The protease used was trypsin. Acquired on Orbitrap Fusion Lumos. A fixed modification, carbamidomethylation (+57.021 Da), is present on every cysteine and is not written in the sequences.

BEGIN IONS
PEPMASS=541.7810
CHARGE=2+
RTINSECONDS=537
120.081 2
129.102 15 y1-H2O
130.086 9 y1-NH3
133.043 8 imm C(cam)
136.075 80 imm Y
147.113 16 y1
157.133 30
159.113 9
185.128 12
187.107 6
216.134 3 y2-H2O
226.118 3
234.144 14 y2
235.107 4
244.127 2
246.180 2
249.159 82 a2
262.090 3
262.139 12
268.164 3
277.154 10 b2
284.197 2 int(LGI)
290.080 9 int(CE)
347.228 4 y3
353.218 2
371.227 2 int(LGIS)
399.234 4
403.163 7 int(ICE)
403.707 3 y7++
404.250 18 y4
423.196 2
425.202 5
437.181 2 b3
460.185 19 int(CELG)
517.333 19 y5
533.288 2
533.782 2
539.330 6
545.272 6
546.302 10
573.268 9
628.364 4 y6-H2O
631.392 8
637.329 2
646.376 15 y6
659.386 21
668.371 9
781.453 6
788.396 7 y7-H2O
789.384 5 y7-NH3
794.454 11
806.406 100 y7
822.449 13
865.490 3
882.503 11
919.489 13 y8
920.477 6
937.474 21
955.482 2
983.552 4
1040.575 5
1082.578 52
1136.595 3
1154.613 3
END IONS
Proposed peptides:
#1 YICELGISK: near certain, 99%
Modified residues: only the fixed ones
Error: -0.3 ppm
Bonds covered: 8 of 8
Neutral mass: 1081.547 Da
Stretches of unproven order: none